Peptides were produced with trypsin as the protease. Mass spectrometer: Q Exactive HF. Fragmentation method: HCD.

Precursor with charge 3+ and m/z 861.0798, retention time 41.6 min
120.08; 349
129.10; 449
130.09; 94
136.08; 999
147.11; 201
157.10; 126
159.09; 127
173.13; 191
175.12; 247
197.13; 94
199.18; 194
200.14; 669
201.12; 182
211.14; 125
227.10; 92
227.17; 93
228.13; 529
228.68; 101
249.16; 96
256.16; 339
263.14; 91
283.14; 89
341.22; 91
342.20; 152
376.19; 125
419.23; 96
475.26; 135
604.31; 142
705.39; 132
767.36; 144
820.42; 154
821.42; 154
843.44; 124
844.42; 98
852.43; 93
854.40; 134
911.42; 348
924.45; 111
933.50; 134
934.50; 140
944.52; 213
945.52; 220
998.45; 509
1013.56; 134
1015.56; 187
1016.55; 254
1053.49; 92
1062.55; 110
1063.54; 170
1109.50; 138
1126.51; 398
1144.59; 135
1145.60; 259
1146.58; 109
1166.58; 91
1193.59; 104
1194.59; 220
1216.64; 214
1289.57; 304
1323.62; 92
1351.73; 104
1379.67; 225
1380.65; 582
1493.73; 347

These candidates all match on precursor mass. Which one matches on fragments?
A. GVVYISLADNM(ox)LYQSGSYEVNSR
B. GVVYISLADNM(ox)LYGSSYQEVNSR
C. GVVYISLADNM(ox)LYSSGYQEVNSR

A, which is GVVYISLADNM(ox)LYQSGSYEVNSR.

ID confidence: 0.99
Peak labels:
y_1 175.12
y_3 376.19
y_4 475.26
y_5 604.31
y_6 767.36
y_7 854.40
y_8 911.42
y_9 998.45
y_10 1126.51
y_11 1289.57
b_2 157.10
b_3 256.16
b_4 419.23
y_10-NH3 1109.50
a_2 129.10
imm. Y 136.08